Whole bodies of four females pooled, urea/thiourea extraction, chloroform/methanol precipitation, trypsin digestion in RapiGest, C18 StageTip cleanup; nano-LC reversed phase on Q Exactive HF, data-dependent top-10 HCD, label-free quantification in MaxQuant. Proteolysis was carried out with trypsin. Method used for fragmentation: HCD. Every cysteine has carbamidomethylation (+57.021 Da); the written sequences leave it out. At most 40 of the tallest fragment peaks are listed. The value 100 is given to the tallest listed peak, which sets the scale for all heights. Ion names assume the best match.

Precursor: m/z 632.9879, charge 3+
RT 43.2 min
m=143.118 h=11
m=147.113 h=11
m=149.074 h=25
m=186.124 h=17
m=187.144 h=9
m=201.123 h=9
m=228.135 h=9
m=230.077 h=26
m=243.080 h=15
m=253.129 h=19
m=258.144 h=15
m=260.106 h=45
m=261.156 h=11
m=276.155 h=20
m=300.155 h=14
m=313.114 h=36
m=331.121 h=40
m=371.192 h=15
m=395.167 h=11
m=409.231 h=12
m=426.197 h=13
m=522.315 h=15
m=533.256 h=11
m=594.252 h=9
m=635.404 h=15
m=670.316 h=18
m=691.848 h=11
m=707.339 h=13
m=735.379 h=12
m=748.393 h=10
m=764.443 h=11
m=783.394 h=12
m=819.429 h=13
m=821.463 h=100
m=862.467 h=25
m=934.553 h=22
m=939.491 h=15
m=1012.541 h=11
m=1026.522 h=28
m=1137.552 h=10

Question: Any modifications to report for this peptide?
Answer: No, none to report.

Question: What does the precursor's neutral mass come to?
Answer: 1895.942 Da, calculated as (m/z − 1.00728) × 3.

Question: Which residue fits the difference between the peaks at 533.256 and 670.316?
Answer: Measured gap 137.060 versus residue mass 137.059: a match to histidine (H).

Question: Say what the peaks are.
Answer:
260.106  b2
1026.522  y10
276.155  y2
670.316  y6
371.192  internal AALD
939.491  y9
258.144  y2-H2O
243.080  b2-NH3
300.155  internal ALD
819.429  y16 2+
783.394  y7
147.113  y1
395.167  internal HAAD
533.256  y5
691.848  y13 2+
1137.552  y11-NH3
748.393  y14 2+

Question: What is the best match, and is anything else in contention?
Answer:
  MQAALDLQSGVLHAADEK (prob. 0.99)

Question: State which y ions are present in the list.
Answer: y1, y2, y5, y6, y7, y9, y10, y13, y14 and y16.

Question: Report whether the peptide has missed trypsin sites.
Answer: Zero missed sites.

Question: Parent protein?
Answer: PCI domain-containing protein (PSYICH_LOCUS15263, A0A9P0DBS7), residues 197 to 214.